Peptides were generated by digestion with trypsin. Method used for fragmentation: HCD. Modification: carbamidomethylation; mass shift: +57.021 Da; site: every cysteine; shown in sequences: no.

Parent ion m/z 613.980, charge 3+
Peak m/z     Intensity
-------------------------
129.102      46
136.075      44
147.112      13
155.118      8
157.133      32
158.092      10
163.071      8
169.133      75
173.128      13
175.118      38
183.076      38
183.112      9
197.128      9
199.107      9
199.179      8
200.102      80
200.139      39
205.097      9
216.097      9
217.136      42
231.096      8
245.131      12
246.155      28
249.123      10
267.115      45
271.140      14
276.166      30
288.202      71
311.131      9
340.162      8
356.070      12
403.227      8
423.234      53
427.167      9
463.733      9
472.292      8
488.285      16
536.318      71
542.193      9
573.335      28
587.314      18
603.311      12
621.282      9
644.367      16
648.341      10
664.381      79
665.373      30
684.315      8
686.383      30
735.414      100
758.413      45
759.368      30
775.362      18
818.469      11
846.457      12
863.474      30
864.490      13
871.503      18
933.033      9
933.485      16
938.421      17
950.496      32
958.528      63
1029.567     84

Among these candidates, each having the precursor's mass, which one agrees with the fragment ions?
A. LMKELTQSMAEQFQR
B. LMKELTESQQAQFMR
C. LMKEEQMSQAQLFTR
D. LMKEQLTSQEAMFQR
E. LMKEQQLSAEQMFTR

C, peptide LMKEEQMSQAQLFTR. The b and y ions that match come to 2 for A, 2 for B, 10 for C, 2 for D and 4 for E.

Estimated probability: 0.90
Labelled peaks: 175.12: y1, 276.17: y2, 423.23: y3, 536.32: y4, 664.38: y5, 735.41: y6, 863.47: y7, 950.50: y8, 245.13: b2, 759.37: b6, 158.09: y1-NH3, 933.49: y8-NH3, 217.14: a2